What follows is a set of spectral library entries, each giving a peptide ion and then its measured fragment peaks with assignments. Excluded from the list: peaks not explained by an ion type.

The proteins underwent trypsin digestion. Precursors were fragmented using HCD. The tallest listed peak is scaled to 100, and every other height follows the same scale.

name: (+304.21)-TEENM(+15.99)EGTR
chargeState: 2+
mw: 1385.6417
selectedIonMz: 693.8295
mzs: [112.087, 158.093, 175.119, 259.140, 333.188, 406.262, 462.232, 535.304, 659.312, 661.829, 664.348, 750.396, 778.393, 788.356, 861.426, 917.398, 990.472, 1093.486, 1194.521]
intensities: [4, 5, 16, 4, 15, 4, 4, 5, 6, 100, 5, 6, 9, 4, 3, 3, 4, 4, 3]
ann: ["imm. R-NH3", "y1-NH3", "y1", "y2-NH3", "y3", "b1", "y4", "b2", "y6-CH4SO", "precursor-CH4SO++", "b3", "a4", "b4", "y7-CH4SO", "b5-CH4SO", "y8-CH4SO", "b6-CH4SO", "b7-H2O", "b8-H2O"]
Est. probability: 99%

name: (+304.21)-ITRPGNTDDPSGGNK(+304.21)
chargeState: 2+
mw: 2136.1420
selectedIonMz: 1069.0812
mzs: [305.214, 418.299, 451.320, 565.363, 622.385, 637.836, 658.422, 675.448, 679.406, 863.491, 978.518, 1060.073, 1060.568, 1159.640, 1256.653, 1257.641, 1274.667, 1462.709]
intensities: [8, 5, 7, 3, 3, 4, 4, 7, 5, 48, 7, 3, 10, 27, 2, 6, 100, 3]
ann: ["tag ion", "b1", "y1", "y2", "y3", "b9++", "b3-NH3", "b3", "y4", "y6", "y7", "precursor-H2O++", "precursor-NH3++", "b8", "b9-H2O", "b9-NH3", "b9", "y12"]
Est. probability: 99%